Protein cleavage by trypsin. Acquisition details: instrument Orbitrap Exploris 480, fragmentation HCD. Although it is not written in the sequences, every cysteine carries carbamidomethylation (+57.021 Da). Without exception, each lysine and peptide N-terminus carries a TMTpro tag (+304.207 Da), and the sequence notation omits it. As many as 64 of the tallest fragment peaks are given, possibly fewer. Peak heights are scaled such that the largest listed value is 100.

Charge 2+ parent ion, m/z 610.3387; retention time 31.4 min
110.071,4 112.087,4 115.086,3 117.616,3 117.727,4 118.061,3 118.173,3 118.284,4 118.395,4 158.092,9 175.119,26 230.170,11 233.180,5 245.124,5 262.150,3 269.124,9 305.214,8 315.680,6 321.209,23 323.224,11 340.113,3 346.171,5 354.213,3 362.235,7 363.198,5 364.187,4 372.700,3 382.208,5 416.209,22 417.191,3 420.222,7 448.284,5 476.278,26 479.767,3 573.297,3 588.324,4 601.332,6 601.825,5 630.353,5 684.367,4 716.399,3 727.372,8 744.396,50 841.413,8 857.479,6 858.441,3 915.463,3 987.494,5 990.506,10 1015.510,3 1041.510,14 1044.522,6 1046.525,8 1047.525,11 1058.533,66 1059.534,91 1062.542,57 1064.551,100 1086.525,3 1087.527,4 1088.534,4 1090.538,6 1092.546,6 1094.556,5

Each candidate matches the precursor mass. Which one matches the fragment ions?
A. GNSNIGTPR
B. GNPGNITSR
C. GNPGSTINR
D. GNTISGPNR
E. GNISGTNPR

GNPGNITSR, listed as B.

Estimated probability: 0.99
Peak annotations: 175.12 = y1, 262.15 = y2, 363.20 = y3, 372.70 = y7^2, 858.44 = y8, 362.24 = b1, 476.28 = b2, 630.35 = b4, 744.40 = b5, 857.48 = b6, 158.09 = y1-NH3, 245.12 = y2-NH3, 346.17 = y3-NH3, 573.30 = y5-NH3, 364.19 = y7-NH3^2, 841.41 = y8-NH3, 727.37 = b5-NH3, 448.28 = a2, 716.40 = a5, 601.33 = p-H2O^2, 601.83 = p-NH3^2, 269.12 = int(NPG), 382.21 = int(PGNI), 112.09 = immonium R-NH3, 305.21 = whole tag